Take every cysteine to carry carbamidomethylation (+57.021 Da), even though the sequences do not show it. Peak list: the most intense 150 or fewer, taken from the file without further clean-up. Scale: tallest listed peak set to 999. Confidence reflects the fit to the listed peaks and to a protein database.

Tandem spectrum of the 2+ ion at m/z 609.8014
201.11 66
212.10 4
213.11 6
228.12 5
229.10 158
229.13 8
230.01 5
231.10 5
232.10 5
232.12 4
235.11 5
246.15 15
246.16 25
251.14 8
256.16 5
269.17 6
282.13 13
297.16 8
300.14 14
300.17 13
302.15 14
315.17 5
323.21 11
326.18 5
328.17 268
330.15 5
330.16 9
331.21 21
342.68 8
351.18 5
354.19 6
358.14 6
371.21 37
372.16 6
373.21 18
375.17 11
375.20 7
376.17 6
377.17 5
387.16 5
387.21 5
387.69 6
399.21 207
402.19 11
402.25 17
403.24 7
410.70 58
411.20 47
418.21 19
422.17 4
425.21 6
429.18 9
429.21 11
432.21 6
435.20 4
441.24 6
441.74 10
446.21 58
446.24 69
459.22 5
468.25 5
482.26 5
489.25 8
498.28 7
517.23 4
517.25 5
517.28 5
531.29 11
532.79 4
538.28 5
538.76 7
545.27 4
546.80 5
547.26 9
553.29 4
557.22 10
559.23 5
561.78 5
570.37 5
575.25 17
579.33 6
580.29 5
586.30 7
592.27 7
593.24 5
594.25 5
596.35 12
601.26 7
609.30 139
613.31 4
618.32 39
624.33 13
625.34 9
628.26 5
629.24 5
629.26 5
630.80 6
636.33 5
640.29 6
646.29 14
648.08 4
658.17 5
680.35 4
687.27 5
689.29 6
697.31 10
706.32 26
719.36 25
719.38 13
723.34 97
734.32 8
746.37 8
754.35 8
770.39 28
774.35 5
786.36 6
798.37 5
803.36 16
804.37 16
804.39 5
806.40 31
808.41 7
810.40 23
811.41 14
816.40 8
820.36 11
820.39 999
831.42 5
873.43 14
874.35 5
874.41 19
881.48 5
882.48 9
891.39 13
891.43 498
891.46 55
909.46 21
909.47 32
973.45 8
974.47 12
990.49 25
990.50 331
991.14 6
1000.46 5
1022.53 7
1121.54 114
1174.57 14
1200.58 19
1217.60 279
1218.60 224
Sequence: PMVAPNYAEAR
Confidence in the match: very strong, 99%
Mods: none
Error: +1.6 ppm
Explained intensity: 70%
Backbone bonds with an ion: 8 of 10
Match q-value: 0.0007
Organism: Caulobacter vibrioides
Observed mass: 1217.588 Da
Annotated peaks: 246.16 y2, 375.20 y3, 446.24 y4, 723.34 y6, 820.39 y7, 410.70 y7++, 891.43 y8, 990.50 y9, 1121.54 y10, 229.10 b2, 328.17 b3, 399.21 b4, 973.45 b9, 229.13 y2-NH3, 429.21 y4-NH3, 592.27 y5-NH3, 706.32 y6-NH3, 803.36 y7-NH3, 402.19 y7-NH3++, 873.43 y8-H2O, 874.41 y8-NH3, 201.11 a2, 300.17 a3, 371.21 a4, 1218.60 precursor, 212.10 internal-PN, 235.11 internal-YA, 302.15 internal-MVA, 375.17 internal-PNY, 446.21 internal-APNY, 575.25 internal-PNYAE, 646.29 internal-PNYAEA, 411.20 y7++ 13C, 804.37 y7-NH3 13C

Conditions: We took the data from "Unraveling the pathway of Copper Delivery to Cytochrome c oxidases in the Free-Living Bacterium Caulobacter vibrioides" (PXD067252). The sample under study is from Caulobacter vibrioides NA1000. Recorded for this sample: strain: NA1000; material: whole cells. Digestion of the proteins employed trypsin. Acquisition was done on timsTOF Pro.